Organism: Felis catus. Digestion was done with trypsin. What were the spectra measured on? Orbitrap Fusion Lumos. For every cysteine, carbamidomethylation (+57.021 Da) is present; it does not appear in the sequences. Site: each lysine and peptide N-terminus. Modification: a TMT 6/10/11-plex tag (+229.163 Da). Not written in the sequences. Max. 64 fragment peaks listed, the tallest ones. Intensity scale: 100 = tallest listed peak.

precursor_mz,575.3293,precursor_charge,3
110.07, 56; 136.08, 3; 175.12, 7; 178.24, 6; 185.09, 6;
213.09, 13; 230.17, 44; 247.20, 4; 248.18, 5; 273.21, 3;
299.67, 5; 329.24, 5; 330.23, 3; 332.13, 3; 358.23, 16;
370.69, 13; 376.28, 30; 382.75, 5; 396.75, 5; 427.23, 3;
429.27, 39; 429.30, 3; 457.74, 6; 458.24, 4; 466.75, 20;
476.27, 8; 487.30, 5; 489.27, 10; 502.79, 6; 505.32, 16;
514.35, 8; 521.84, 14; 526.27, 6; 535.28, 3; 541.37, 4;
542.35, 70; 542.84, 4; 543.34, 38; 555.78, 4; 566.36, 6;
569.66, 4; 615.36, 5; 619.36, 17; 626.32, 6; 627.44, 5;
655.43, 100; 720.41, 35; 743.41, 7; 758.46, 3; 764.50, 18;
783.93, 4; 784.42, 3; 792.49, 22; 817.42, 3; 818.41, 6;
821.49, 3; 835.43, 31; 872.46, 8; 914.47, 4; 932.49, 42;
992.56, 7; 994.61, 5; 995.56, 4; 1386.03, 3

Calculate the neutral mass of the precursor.
That works out to 1722.966 Da: (m/z − 1.00728) × 3.

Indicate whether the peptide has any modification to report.
No reportable modification.

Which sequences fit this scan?
QAILHPDTNEK - high, 99%

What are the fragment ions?
110.07 is H immonium; 185.09 is PD-CO internal; 213.09 is PD internal; 230.17 is intact tag; 330.23 is a1; 358.23 is b1; 376.28 is y1; 396.75 is b5²⁺; 429.27 is b2; 457.74 is y6-H2O²⁺; 458.24 is y6-NH3²⁺; 466.75 is y6²⁺; 487.30 is y2-H2O; 502.79 is b7²⁺; 505.32 is y2; 514.35 is a3; 526.27 is y7-H2O²⁺; 542.35 is b3; 569.66 is p-NH3³⁺; 619.36 is y3; 627.44 is a4; 655.43 is b4; 720.41 is y4; 764.50 is a5; 792.49 is b5; 817.42 is y5-H2O; 818.41 is y5-NH3; 835.43 is y5; 914.47 is y6-H2O; 932.49 is y6

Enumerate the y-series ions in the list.
y1, y2, y3, y4, y5 and y6.

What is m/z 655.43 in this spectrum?
The annotation at m/z 655.43 is b4, which stands for the first 4 residues (QAIL), charge 1+.

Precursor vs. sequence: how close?
m/z calculated: 575.3296. Resulting error: -0.6 ppm.